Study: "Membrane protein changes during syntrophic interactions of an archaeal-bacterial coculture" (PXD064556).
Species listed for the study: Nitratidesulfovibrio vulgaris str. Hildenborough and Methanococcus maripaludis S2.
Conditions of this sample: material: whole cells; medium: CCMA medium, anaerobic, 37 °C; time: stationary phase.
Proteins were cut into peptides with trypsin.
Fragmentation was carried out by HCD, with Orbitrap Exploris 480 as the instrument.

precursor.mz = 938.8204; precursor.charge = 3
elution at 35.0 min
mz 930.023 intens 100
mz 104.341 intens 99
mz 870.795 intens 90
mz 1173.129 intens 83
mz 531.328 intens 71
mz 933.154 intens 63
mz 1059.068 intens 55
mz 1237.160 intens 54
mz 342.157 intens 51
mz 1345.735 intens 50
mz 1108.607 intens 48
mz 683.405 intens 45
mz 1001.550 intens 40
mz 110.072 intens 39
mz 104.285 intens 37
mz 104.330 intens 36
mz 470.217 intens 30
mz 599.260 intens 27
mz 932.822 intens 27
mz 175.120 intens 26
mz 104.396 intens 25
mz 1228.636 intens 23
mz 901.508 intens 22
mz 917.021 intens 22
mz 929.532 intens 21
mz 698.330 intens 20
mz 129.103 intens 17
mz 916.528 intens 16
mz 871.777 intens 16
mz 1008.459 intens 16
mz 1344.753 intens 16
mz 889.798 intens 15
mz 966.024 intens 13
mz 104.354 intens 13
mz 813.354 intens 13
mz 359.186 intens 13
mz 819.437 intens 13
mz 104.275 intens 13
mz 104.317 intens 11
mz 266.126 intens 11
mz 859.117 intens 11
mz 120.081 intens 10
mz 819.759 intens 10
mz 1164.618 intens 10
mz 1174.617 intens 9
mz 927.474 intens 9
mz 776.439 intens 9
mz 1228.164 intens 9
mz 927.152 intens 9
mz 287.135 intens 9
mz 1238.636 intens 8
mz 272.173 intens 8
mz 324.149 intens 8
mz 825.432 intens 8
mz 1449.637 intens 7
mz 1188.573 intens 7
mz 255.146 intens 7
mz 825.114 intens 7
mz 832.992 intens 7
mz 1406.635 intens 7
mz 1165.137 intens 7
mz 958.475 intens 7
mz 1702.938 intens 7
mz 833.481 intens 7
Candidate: FGHQEVDAEHLADALVRQEQGLVPR
Confidence: 0.99
Next best: none in contention
PTMs: none
Formula: C122H192N38O39
Monoisotopic mass: 2813.4209 Da
Precursor error: +6.6 ppm
Intensity explained: 54%
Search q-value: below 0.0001
Taxon: Nitratidesulfovibrio vulgaris
Annotated peaks: y1 175.120, y2 272.173, y12^2 683.405, y14^2 776.439, y15^2 832.992, y16^2 901.508, y17^2 966.024, y18^2 1001.550, y19^2 1059.068, y20^2 1108.607, y21^2 1173.129, y22^2 1237.160, y23^3 870.795, y24^3 889.798, b3 342.157, b4 470.217, b5 599.260, b6 698.330, b7 813.354, b13 1449.637, y2-17 255.146, y21-17^2 1164.618, y22-17^2 1228.636, b3-18 324.149, precursor-18^3 932.822, precursor-17^3 933.154, int. HQ 266.126, imm(H) 110.072, imm(F) 120.081